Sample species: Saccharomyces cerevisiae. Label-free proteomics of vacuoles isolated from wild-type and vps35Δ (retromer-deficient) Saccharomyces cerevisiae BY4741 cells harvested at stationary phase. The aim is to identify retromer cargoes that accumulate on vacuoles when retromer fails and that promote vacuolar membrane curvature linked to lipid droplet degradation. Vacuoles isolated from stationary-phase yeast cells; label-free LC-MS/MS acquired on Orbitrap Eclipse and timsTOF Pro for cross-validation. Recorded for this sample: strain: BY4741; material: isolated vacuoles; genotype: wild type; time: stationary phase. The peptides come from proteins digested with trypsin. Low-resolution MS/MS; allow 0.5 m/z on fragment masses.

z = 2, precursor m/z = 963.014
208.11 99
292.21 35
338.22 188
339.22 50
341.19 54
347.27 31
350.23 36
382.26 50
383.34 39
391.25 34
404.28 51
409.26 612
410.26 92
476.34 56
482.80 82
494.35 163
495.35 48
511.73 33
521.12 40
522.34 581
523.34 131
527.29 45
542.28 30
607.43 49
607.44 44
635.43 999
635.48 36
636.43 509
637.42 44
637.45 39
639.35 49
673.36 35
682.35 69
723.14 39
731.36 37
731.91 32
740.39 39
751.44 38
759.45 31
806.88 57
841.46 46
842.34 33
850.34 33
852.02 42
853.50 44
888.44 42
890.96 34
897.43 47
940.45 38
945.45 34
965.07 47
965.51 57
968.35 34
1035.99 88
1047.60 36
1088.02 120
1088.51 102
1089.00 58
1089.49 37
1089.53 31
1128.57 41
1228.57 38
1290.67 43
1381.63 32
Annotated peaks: y3+ = 347.27, y4+ = 404.28, y7+ = 751.44, y12+ = 1290.67, b3+ = 338.22, b4+ = 409.26, b5+ = 522.34, b6+ = 635.43, y10-H2O+ = 1047.60, b2-NH3+ = 208.11, b4-H2O+ = 391.25, b12-NH3+ = 1228.57, a5+ = 494.35, a6+ = 607.43, b4+ isotope = 410.26, b5+ isotope = 523.34
Suggested sequence: SHLAIIPQDAQAFEGTVK 0.90
PTMs: none
Chemical formula: C86H137N23O27
Share of listed intensity explained: 54%
Bond coverage: 7 of 17
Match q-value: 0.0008
Source protein: Bile pigment transporter 1 (BPT1, P14772)
Residues: 1377-1394
Observed mass: 1924.013 Da
Order not fixed by the main ion series: S1-L3, P7-Q11, A12-E14, T16-K18